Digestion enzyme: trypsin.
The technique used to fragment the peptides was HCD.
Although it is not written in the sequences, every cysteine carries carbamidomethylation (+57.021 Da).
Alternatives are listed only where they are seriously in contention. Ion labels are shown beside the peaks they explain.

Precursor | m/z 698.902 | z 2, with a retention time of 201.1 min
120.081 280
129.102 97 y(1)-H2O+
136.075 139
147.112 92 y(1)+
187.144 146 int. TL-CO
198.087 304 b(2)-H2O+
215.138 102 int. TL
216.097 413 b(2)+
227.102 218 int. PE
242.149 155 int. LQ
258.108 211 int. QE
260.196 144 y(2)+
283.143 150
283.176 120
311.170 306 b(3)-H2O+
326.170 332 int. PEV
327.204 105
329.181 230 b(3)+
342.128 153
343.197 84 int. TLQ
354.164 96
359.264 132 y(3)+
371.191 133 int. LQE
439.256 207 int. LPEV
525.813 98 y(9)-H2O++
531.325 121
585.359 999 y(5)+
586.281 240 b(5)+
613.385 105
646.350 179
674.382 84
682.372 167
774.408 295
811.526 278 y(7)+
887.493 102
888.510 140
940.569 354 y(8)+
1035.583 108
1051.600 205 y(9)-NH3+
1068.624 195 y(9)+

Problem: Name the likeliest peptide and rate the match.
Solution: [Carbamyl]-ATLQEILPEVLK
Reliability: 0.99

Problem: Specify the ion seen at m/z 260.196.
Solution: At m/z 260.196 the ion is y(2)+, which denotes the last 2 residues (LK), charge 1+.

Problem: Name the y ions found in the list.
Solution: y1, y2, y3, y5, y7, y8 and y9.

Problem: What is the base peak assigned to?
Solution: The ion y(5)+ gives the peak at m/z 585.359; it corresponds to the last 5 residues (PEVLK), charge 1+.

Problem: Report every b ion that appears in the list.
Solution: b2, b3 and b5.